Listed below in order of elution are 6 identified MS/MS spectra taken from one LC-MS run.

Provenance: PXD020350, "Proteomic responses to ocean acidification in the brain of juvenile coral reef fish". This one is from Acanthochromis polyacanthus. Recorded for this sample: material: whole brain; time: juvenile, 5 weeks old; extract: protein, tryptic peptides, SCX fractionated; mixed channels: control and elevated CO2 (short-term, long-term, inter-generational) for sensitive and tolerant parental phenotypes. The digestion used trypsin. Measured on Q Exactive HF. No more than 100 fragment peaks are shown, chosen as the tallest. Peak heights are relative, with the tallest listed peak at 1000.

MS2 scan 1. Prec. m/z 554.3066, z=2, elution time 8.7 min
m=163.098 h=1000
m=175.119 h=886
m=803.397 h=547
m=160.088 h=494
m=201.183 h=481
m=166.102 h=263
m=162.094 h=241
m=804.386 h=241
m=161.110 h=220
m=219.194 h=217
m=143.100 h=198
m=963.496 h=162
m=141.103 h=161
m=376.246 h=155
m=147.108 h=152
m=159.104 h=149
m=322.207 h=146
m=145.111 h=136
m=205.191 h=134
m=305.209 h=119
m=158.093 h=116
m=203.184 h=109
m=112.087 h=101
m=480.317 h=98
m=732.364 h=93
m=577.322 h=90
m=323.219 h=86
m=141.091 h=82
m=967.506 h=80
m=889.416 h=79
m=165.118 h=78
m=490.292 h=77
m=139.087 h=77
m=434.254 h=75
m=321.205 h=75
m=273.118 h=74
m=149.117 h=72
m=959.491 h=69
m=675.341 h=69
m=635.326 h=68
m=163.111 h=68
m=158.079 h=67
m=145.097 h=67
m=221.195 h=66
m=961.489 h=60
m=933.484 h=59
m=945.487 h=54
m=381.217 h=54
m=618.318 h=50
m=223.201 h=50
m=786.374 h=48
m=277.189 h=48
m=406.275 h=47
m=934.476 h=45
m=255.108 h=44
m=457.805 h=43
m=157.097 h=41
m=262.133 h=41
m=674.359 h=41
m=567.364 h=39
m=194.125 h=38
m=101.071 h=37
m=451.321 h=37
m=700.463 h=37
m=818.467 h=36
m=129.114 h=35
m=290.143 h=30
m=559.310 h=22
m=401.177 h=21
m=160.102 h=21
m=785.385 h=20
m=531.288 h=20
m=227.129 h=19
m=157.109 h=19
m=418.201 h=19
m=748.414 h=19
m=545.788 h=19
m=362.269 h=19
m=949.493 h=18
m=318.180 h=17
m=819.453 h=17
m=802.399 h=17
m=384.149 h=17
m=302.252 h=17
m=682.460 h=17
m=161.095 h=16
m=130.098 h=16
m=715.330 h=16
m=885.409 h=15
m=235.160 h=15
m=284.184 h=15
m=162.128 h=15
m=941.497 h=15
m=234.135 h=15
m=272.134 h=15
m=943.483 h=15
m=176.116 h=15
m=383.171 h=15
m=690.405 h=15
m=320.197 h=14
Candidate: [iTRAQ8plex]-ANSLQDR, confident
Peak assignments:
- y1, 175.119
- b1, 376.246
- whole tag, 305.209
- y1-NH3, 158.093
- immonium R-NH3, 112.087
- y6, 732.364
- b3, 577.322
- b2, 490.292
- y2-NH3, 273.118
- b6, 933.484
- y5, 618.318
- immonium Q, 101.071
- b5, 818.467
- immonium R, 129.114
- y2, 290.143
- b3-H2O, 559.310
- y3-NH3, 401.177
- y4, 531.288
- y1-H2O, 157.109
- y3, 418.201
- precursor-NH3 2+, 545.788
- y6-NH3, 715.330
- y2-H2O, 272.134
- b4, 690.405

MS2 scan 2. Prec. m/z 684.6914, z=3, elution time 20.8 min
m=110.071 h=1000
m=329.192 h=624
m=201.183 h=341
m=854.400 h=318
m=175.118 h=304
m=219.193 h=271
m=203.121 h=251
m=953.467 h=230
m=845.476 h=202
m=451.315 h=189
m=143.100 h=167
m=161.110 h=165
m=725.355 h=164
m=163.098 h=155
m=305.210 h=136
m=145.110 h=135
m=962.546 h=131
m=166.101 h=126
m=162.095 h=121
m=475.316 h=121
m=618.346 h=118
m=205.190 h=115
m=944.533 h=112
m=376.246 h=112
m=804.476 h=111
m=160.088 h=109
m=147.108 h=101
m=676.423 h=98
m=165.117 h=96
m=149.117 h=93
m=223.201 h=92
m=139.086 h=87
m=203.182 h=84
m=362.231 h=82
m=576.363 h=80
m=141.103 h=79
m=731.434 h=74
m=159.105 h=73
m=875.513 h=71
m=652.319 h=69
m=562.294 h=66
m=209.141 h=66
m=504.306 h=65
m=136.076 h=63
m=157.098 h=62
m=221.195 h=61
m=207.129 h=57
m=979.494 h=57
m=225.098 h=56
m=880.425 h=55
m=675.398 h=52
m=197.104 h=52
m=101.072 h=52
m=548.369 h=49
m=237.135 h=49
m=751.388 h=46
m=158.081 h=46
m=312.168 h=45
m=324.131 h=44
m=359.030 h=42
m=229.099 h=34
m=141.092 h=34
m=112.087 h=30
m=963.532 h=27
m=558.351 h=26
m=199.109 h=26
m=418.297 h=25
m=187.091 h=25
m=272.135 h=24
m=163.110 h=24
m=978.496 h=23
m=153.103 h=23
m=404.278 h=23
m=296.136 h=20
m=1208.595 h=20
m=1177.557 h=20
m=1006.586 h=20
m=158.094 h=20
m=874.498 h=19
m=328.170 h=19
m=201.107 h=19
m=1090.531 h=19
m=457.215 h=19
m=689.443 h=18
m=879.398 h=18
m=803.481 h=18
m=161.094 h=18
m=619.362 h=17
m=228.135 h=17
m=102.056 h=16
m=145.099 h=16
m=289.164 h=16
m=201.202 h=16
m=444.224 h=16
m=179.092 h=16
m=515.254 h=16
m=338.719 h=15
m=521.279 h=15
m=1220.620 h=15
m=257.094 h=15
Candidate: [iTRAQ8plex]-AQNLNPMVEVHADPGR, confident
Peak assignments:
- immonium H, 110.071
- y3, 329.192
- y1, 175.118
- b5, 845.476
- whole tag, 305.210
- b3, 618.346
- b1, 376.246
- b4, 731.434
- y6, 652.319
- b2, 504.306
- y9, 979.494
- y8, 880.425
- immonium Q, 101.072
- y7, 751.388
- y3-NH3, 312.168
- internal HAD, 324.131
- immonium R-NH3, 112.087
- y1-NH3, 158.094
- internal PMV, 328.170
- immonium E, 102.056
- y4, 444.224
- y5, 515.254

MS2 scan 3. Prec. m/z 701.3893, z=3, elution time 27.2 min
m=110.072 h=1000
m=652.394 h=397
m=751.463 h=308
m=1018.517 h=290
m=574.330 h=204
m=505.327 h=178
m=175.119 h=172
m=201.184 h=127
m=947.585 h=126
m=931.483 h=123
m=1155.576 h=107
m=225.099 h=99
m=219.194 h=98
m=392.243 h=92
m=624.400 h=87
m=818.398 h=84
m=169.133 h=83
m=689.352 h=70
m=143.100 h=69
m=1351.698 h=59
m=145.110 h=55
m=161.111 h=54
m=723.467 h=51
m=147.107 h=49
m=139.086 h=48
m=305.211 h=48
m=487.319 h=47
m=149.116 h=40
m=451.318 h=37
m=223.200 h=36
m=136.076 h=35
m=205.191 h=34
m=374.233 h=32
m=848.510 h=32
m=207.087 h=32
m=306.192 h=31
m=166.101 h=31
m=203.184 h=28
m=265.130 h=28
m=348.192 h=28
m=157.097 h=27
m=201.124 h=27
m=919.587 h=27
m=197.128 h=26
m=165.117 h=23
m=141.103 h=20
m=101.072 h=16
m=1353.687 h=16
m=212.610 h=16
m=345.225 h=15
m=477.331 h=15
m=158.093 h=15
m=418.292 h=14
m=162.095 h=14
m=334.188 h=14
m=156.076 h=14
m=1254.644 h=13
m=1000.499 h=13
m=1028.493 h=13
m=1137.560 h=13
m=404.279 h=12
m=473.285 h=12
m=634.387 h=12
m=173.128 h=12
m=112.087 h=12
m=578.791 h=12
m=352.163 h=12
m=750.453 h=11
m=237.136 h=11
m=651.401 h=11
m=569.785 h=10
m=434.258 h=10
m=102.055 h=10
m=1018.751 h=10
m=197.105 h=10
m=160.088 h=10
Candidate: [iTRAQ8plex]-SLFVPVHSLEDTQAVR, confident
Peak assignments:
- immonium H, 110.072
- b3, 652.394
- b4, 751.463
- y9, 1018.517
- y5, 574.330
- b2, 505.327
- y1, 175.119
- b6, 947.585
- y8, 931.483
- y10, 1155.576
- internal HS, 225.099
- b1, 392.243
- a3, 624.400
- y7, 818.398
- internal VP-CO, 169.133
- y6, 689.352
- y12, 1351.698
- a4, 723.467
- whole tag, 305.211
- b2-H2O, 487.319
- b5, 848.510
- internal HS-H2O, 207.087
- internal SL, 201.124
- a6, 919.587
- internal VP, 197.128
- immonium Q, 101.072
- y3, 345.225
- a2, 477.331
- y1-NH3, 158.093
- internal PVH, 334.188
- y11, 1254.644
- y9-H2O, 1000.499
- y10-H2O, 1137.560
- y4, 473.285
- b3-H2O, 634.387
- internal SL-CO, 173.128
- immonium R-NH3, 112.087
- internal VH, 237.136
- y10-NH3 2+, 569.785
- immonium E, 102.055
- internal HS-CO, 197.105

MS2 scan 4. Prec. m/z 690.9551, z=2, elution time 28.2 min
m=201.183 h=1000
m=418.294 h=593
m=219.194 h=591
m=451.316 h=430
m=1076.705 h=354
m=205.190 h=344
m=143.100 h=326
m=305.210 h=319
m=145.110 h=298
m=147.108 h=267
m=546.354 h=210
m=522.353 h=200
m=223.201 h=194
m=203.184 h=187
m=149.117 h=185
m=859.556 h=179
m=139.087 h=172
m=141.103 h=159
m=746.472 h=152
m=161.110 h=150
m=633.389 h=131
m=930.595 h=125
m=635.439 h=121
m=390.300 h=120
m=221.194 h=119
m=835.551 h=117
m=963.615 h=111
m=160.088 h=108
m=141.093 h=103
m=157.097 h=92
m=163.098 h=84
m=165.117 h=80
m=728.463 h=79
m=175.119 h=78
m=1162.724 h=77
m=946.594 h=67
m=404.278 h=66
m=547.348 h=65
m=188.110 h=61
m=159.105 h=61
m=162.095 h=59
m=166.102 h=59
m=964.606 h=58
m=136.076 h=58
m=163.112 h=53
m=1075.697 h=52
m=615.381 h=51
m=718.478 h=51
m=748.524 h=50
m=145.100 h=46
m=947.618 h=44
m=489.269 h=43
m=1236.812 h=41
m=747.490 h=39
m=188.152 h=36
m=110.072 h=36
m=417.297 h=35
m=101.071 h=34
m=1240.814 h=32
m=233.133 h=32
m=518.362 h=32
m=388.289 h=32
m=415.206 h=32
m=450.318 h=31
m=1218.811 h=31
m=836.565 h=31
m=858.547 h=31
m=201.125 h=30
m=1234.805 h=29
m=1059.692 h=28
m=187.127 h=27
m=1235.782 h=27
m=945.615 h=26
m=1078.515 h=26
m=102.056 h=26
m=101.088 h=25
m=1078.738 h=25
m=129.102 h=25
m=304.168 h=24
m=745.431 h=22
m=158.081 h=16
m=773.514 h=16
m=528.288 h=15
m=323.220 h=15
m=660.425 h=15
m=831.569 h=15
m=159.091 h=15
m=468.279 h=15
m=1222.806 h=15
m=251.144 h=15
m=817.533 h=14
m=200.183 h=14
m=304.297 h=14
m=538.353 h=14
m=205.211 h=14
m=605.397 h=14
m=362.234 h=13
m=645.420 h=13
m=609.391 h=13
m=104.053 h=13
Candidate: [iTRAQ8plex]-LQSLLAK[iTRAQ8plex], confident
Peak assignments:
- b1, 418.294
- y1, 451.316
- whole tag, 305.210
- b2, 546.354
- y2, 522.353
- b5, 859.556
- b4, 746.472
- b3, 633.389
- b6, 930.595
- y3, 635.439
- a1, 390.300
- y5, 835.551
- y6, 963.615
- b4-H2O, 728.463
- y6-NH3, 946.594
- b3-H2O, 615.381
- a4, 718.478
- y4, 748.524
- immonium Q, 101.071
- a2, 518.362
- y6-H2O, 945.615
- y5-H2O, 817.533
- a3, 605.397

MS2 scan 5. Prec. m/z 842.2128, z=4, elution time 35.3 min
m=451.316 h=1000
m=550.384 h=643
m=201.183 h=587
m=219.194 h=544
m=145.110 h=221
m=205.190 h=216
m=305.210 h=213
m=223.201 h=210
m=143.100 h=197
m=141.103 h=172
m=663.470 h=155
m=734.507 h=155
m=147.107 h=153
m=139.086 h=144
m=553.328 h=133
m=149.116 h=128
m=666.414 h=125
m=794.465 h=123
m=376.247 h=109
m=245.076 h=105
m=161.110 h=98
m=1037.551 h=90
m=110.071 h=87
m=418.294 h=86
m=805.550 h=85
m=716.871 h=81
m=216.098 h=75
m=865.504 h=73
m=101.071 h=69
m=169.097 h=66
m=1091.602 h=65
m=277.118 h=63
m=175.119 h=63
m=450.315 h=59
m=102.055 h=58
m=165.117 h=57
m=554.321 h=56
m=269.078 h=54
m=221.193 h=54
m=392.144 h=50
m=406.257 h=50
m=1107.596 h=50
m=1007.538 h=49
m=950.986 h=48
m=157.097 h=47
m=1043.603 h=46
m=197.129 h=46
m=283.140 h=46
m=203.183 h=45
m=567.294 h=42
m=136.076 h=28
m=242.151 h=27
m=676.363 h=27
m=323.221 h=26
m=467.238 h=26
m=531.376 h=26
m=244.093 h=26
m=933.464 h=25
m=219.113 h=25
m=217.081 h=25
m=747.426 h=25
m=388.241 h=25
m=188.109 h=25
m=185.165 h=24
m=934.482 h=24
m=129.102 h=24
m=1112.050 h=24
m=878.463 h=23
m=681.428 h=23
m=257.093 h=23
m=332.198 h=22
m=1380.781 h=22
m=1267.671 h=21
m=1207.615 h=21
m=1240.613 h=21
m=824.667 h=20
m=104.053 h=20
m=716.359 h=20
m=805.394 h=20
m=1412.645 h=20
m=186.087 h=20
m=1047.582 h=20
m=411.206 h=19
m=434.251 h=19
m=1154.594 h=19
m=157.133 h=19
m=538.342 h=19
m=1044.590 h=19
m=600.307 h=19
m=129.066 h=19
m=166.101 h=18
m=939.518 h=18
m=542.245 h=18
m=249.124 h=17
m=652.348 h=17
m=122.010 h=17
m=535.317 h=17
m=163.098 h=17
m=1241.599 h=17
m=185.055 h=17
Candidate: [iTRAQ8plex]-TFLQAGDSDGDGK[iTRAQ8plex]IGVDEFAALVK[iTRAQ8plex], confident
Peak assignments:
- y1, 451.316
- y2, 550.384
- whole tag, 305.210
- y3, 663.470
- y4, 734.507
- b2, 553.328
- b3, 666.414
- b4, 794.465
- b7, 1037.551
- y5, 805.550
- b5, 865.504
- immonium Q, 101.071
- immonium E, 102.055
- internal DEF, 392.144
- b1, 406.257
- b14 2+, 1007.538
- b13 2+, 950.986
- internal AGD, 244.093
- b18 2+, 1207.615
- b2-H2O, 535.317

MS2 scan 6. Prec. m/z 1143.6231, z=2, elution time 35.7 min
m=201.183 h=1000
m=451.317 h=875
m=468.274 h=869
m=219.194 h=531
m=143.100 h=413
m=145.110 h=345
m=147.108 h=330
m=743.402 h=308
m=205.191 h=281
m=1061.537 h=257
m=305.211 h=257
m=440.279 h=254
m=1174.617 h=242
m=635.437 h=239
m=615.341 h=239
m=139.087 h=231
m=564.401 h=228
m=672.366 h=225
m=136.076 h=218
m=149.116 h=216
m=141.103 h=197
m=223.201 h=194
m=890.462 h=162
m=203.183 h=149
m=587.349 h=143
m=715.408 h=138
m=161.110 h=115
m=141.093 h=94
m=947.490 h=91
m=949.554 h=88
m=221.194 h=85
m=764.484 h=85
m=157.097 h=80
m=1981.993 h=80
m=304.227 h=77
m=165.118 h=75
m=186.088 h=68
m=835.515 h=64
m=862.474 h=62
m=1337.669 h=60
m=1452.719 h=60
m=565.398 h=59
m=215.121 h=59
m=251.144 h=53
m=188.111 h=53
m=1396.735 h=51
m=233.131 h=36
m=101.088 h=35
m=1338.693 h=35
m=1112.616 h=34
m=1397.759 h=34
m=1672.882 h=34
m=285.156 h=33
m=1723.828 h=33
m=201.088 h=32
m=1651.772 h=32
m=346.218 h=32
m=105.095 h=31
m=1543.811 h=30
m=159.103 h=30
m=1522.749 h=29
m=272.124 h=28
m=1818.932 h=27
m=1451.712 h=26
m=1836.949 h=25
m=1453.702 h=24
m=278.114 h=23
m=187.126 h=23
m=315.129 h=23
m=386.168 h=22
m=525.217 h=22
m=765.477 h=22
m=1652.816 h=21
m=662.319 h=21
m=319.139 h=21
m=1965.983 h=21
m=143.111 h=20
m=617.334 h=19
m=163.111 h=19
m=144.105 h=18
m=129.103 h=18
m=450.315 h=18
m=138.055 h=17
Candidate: [iTRAQ8plex]-YFGAFGNLYNAEAIK[iTRAQ8plex], confident
Peak assignments:
- y1, 451.317
- b1, 468.274
- b4, 743.402
- b7, 1061.537
- whole tag, 305.211
- a1, 440.279
- b8, 1174.617
- y3, 635.437
- b2, 615.341
- y2, 564.401
- b3, 672.366
- immonium Y, 136.076
- b5, 890.462
- a2, 587.349
- a4, 715.408
- b6, 947.490
- y6, 949.554
- y4, 764.484
- internal NA, 186.088
- y5, 835.515
- a5, 862.474
- b9, 1337.669
- y7, 1112.616
- internal GNL, 285.156
- internal AE, 201.088
- b11, 1522.749
- internal AEA, 272.124
- b10, 1451.712
- internal YN, 278.114
- internal NAE, 315.129
- internal NAEA, 386.168
- internal FGN, 319.139